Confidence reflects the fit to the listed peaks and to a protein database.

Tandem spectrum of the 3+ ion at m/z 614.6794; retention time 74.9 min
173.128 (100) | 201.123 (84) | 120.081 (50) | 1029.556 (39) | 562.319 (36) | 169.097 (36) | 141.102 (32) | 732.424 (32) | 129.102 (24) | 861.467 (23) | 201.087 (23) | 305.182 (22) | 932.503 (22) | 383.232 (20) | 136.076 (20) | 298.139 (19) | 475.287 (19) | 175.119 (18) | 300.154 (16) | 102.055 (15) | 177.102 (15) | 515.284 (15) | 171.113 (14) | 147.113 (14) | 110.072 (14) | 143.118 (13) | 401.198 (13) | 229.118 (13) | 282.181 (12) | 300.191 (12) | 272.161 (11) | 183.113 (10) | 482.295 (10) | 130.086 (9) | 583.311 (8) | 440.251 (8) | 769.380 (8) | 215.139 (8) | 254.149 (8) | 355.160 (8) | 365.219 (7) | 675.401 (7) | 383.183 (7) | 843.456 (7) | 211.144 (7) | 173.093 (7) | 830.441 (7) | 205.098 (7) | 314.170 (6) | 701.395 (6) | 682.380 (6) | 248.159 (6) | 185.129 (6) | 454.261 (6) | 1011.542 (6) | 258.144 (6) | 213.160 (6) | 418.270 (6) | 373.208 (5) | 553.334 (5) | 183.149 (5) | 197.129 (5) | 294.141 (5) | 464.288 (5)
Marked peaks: 147.11 -> y1, 248.16 -> y2, 305.18 -> y3, 418.27 -> y4, 475.29 -> y5, 562.32 -> y6, 675.40 -> y7, 732.42 -> y8, 861.47 -> y9, 932.50 -> y10, 1029.56 -> y11, 515.28 -> y11^2, 201.12 -> b2, 300.19 -> b3, 129.10 -> y1-H2O, 130.09 -> y1-NH3, 843.46 -> y9-H2O, 1011.54 -> y11-H2O, 183.11 -> b2-H2O, 282.18 -> b3-H2O, 383.23 -> b4-H2O, 482.30 -> b5-H2O, 553.33 -> b6-H2O, 682.38 -> b7-H2O, 173.13 -> a2, 141.10 -> int PA-CO, 143.12 -> int VA-CO, 169.10 -> int PA, 171.11 -> int VA, 173.09 -> int AE-CO, 183.15 -> int IP-CO, 201.09 -> int AE, 211.14 -> int IP, 213.16 -> int LV, 254.15 -> int TVA-H2O, 258.14 -> int GLS, 272.16 -> int TVA, 298.14 -> int PAE, 300.15 -> int VAE, 314.17 -> int AEI, 355.16 -> int PAEG, 102.06 -> imm E
Sequence: SLVTVAEIPAEGLSGLGTK
Confidence: 99%
Modified residues: none | Calculated monoisotopic mass: 1841.0146 Da | Precursor mass error: +1.0 ppm | Intensity explained: 76% | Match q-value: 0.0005

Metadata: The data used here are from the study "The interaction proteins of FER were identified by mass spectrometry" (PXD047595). Source organism: Arabidopsis thaliana. Sample details: genotype: FER-GFP transgenic; treatment: FER-GFP pull-down. Cleaved with trypsin. The measurements used Q Exactive Plus as the mass spectrometer and HCD for fragmentation.